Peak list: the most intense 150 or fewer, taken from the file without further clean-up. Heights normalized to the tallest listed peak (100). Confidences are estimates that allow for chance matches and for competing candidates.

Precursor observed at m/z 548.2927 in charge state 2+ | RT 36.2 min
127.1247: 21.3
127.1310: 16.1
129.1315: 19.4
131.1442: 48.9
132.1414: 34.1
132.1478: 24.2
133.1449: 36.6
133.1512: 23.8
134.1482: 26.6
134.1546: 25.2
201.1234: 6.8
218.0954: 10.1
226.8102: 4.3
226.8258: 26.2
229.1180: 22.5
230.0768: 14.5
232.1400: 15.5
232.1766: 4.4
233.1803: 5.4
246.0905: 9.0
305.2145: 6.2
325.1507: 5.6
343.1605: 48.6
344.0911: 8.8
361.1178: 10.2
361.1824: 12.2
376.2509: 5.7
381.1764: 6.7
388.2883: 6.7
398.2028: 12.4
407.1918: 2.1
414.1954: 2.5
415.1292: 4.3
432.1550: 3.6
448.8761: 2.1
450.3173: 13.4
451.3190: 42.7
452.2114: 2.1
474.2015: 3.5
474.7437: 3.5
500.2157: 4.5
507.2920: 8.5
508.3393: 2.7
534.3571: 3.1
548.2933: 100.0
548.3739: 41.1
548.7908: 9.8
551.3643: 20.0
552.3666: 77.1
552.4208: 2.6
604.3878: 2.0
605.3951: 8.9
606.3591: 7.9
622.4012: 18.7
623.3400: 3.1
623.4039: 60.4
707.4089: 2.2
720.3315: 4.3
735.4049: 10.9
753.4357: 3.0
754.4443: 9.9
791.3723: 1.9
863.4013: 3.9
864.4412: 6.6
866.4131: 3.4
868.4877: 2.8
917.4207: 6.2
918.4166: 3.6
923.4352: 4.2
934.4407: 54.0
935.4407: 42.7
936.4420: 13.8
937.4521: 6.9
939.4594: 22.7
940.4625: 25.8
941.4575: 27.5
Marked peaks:
y2	232.1400
y3	361.1824
y6	720.3315
b1	376.2509
b2	507.2920
b3	606.3591
b4	735.4049
b5	864.4412
a4	707.4089
precursor(2+)	548.2933
cleaved tag	305.2145
tag reporter	127.1247
tag reporter	127.1310
tag reporter	129.1315
tag reporter	131.1442
tag reporter	132.1414
tag reporter	132.1478
tag reporter	133.1449
tag reporter	133.1512
tag reporter	134.1482
tag reporter	134.1546
precursor(2+) isotope	548.7908
Shortlist: {"(+304.21)-AMVEEGR": "fairly high"}
PTMs: a TMTpro tag on the N-terminus | Theoretical neutral mass: 1094.5715 Da | Cleavages seen: 5 of 6 | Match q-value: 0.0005 | Protein: Methionine--tRNA ligase (metG, Q6MMA3) | Location: 538-544 | Species: Bdellovibrio bacteriovorus | Precursor neutral mass: 1094.571 Da | Residues whose order the peaks leave open: G6-R7

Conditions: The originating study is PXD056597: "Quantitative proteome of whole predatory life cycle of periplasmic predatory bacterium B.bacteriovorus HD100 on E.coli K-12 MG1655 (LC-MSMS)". The sample material stems from Bdellovibrio bacteriovorus HD100. Sample details: strain: HD100 and K-12 MG1655; material: cell pellet; genotype: wild type; medium: Ca/HEPES buffer. Protein cleavage by trypsin. Spectrometer: Orbitrap Fusion Lumos.